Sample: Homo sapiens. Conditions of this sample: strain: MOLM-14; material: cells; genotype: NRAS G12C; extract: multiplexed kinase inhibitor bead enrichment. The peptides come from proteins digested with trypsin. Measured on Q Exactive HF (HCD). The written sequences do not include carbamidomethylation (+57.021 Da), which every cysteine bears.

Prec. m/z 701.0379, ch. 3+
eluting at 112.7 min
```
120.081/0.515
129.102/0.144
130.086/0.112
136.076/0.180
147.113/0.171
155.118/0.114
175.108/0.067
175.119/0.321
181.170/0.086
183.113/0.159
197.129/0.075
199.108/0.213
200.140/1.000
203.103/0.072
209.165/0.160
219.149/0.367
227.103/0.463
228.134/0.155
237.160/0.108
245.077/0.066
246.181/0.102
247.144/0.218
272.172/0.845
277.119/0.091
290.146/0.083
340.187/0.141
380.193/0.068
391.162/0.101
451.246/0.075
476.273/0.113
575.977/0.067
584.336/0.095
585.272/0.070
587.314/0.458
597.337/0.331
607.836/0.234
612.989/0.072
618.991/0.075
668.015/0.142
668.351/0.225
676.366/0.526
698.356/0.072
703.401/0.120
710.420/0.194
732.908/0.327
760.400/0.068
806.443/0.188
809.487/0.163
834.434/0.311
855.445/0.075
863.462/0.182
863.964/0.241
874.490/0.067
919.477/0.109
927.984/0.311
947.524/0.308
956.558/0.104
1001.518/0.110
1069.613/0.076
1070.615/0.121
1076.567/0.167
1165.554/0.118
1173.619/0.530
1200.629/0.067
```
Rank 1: VFENFLHNSIFVPRPER 0.99
PTMs: none
Cleavages seen: 8 of 16
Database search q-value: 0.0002
Source protein: Insulin-like growth factor 1 receptor (IGF1R, P08069)
Protein's organism: Homo sapiens
Peak annotations: 120.081 immonium F | 175.119 y1 | 219.149 a2 | 247.144 b2 | 391.162 int. FEN | 575.977 y14³⁺ | 607.836 y10²⁺ | 618.991 y15³⁺ | 668.015 y16³⁺ | 668.351 y16³⁺ 13C | 676.366 y11²⁺ | 732.908 y12²⁺ | 806.443 y13²⁺ | 863.462 y14²⁺ | 863.964 y14²⁺ 13C | 919.477 y15-NH3²⁺ | 927.984 y15²⁺ | 1001.518 y16²⁺